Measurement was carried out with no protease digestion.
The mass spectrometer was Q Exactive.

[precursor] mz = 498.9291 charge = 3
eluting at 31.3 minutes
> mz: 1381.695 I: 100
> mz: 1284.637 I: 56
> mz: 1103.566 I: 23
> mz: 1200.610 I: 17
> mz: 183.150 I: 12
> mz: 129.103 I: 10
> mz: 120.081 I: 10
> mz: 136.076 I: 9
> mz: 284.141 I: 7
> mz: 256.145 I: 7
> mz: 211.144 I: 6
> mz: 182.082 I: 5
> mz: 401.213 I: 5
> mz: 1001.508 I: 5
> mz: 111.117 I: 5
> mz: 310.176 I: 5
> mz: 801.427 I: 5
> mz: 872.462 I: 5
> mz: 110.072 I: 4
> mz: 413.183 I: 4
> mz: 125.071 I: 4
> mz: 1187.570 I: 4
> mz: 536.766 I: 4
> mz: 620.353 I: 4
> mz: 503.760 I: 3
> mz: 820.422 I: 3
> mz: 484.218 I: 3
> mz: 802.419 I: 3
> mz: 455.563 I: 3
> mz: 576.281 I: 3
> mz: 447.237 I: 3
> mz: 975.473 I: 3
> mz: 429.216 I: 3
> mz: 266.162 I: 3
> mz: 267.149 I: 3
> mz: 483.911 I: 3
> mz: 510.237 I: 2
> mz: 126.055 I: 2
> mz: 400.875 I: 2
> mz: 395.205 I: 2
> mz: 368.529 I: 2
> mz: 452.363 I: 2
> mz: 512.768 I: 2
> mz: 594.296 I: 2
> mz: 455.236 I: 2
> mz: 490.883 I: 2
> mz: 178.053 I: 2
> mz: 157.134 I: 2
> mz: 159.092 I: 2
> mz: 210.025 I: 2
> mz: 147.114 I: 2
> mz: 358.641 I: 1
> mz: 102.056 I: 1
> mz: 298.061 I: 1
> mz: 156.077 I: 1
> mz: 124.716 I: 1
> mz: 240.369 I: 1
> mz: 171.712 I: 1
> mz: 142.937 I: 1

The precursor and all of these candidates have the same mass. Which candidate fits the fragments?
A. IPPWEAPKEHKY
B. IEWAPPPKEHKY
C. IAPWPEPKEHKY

It's A: IPPWEAPKEHKY. Match counts for b and y ions: 13 for A, 8 for B and 7 for C.

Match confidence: very high, 99%
Fragment annotation: immonium E at 102.06, immonium H at 110.07, immonium Y at 136.08, immonium W at 159.09, y(1) at 182.08, a(2) at 183.15, b(2) at 211.14, internal PW-CO at 256.15, internal HK at 266.16, internal PW at 284.14, y(2) at 310.18, internal KEH at 395.21, y(6)^2 at 401.21, internal PWE at 413.18, y(3) at 447.24, internal PWEA at 484.22, internal PPWE at 510.24, y(4) at 576.28, y(9)^2 at 594.30, internal PKEHK at 620.35, y(6) at 801.43, y(7) at 872.46, y(8) at 1001.51, y(9) at 1187.57, y(10) at 1284.64, y(11) at 1381.70